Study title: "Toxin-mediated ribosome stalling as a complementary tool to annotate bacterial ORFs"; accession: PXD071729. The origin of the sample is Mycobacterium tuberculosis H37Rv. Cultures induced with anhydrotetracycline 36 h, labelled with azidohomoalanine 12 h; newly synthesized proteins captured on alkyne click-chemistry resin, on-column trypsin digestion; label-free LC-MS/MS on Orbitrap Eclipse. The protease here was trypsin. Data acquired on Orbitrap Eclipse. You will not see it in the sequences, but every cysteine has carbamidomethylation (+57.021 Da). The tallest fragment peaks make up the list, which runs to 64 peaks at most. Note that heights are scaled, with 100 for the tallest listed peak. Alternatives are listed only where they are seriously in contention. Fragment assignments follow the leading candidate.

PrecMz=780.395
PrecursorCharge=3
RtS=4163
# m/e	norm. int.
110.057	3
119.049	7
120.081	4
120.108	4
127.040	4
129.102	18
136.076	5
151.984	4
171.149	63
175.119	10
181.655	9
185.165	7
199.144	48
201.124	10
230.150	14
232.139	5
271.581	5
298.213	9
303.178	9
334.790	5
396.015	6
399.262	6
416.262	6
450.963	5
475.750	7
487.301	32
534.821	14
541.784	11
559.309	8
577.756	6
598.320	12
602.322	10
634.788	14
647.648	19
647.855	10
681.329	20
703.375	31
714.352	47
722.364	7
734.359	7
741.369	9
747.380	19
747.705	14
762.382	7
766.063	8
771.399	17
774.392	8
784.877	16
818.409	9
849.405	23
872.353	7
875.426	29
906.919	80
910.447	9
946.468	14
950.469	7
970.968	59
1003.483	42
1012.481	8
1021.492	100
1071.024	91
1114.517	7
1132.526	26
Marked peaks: y1 +R 175.119 | y2 +G 232.139 | y3 +A 303.178 | y4 +I 416.262 | y5 +A 487.301 | y6 +D 602.322 | y7 +T 703.375 | y8 +D 818.409 | y9 +G 875.426 | y10 +A 946.468 | y11 +G 1003.483 | y12(2+) +E[Cation:Na] 577.756 | y15(2+) +TIV 734.359 | y16(2+) +T 784.877 | y17(2+) +E 849.405 | y18(2+) +D 906.919 | y19(2+) +K 970.968 | y20(2+) +T 1021.492 | y20(3+) 681.329 | y21(2+) +V 1071.024 | y21(3+) 714.352 | b2 +VV 199.144 | b3 +V 298.213 | b4 +T 399.262 | y20-H2O(2+) 1012.481 | a2 171.149 | precursor-H2O(3+) 774.392 | int(VT) 201.124 | int(TK) 230.150
Match: VVVTKDETTIVEGAGDTDAIAGR with a sodium ion in place of a proton (+21.982 Da); the site is not settled (confidence 90%)
From protein: Chaperonin GroEL 2 (groEL2, P9WPE7); Location: 321-343